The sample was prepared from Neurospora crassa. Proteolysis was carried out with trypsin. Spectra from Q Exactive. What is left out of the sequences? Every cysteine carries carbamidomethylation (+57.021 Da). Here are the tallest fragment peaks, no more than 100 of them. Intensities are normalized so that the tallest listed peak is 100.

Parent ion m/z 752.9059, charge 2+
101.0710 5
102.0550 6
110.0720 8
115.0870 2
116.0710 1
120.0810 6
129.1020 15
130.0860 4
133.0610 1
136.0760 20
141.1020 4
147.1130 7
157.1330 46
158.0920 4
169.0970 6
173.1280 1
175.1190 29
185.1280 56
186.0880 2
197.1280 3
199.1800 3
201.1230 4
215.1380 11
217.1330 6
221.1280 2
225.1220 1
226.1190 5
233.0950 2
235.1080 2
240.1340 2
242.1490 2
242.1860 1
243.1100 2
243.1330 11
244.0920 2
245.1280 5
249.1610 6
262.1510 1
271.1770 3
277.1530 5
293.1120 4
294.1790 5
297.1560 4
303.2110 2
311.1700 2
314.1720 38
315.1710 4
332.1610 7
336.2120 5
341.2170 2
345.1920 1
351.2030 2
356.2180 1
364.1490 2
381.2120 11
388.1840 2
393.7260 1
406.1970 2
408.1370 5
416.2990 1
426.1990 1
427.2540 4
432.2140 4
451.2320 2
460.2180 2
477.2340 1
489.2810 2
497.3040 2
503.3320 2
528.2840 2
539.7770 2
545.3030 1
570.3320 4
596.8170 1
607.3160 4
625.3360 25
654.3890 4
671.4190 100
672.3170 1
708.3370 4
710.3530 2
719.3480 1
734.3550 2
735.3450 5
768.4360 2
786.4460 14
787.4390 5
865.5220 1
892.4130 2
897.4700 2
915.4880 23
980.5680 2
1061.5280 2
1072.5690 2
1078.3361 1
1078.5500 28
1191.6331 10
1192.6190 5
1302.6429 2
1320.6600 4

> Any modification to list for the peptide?
Negative.

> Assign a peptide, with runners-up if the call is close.
ALELYEDPASIKR, secure, 99%

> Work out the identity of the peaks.
102.0550 = imm E, 136.0760 = imm Y, 141.1020 = internal PA-CO, 157.1330 = a2, 158.0920 = y1-NH3, 169.0970 = internal PA, 173.1280 = internal SI-CO, 175.1190 = y1, 185.1280 = b2, 201.1230 = internal SI, 215.1380 = internal LE-CO, 225.1220 = internal LE-H2O, 242.1860 = internal IK, 243.1330 = internal LE, 249.1610 = internal LY-CO, 277.1530 = internal LY, 293.1120 = internal YE, 303.2110 = y2, 314.1720 = b3, 336.2120 = y6 2+, 356.2180 = internal LEL, 388.1840 = internal ELY-H2O, 393.7260 = y7 2+, 406.1970 = internal ELY, 408.1370 = internal YED, 416.2990 = y3, 427.2540 = b4, 497.3040 = internal PASIK, 503.3320 = y4, 539.7770 = y9 2+, 654.3890 = y6-NH3, 671.4190 = y6, 768.4360 = y7-H2O, 786.4460 = y7, 897.4700 = y8-H2O, 915.4880 = y8, 1061.5280 = y9-NH3, 1078.5500 = y9, 1191.6331 = y10, 1320.6600 = y11

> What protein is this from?
Clathrin heavy chain (NCU02510, Q7SHV2), residues 630 to 642.